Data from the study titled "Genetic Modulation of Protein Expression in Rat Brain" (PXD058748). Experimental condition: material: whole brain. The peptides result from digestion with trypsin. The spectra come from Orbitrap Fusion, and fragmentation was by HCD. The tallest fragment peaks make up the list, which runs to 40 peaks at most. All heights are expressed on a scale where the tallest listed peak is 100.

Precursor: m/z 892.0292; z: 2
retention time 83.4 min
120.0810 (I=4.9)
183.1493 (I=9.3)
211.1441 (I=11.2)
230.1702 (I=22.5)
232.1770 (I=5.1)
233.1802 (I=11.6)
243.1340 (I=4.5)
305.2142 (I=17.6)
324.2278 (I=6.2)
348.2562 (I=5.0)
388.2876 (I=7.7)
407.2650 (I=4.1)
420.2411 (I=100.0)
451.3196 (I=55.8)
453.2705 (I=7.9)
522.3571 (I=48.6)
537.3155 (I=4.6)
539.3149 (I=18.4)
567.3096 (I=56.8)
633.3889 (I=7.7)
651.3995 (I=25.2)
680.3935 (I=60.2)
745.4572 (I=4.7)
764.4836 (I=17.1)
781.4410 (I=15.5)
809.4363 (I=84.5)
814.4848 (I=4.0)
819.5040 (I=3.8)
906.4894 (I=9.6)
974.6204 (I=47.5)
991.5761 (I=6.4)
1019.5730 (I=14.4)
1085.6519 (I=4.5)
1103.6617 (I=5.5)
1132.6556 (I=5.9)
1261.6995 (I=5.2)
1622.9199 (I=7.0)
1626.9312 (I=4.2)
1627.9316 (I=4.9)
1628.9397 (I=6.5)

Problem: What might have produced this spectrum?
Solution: [+304.2071]-DFLEPLLEAK[+304.2071]
Assignment confidence: confident

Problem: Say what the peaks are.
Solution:
ion	m/z
imm. F	120.08
int PL-28	183.15
int PL	211.14
int LE	243.13
cleaved tag	305.21
int PLL	324.23
b1	420.24
y1	451.32
int LEPL	453.27
y2	522.36
a2	539.31
b2	567.31
y3-18	633.39
y3	651.40
b3	680.39
y4	764.48
a4	781.44
b4	809.44
b5	906.49
y6	974.62
a6	991.58
b6	1019.57
y7-18	1085.65
y7	1103.66
b7	1132.66
b8	1261.70

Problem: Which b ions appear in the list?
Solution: b1, b2, b3, b4, b5, b6, b7 and b8.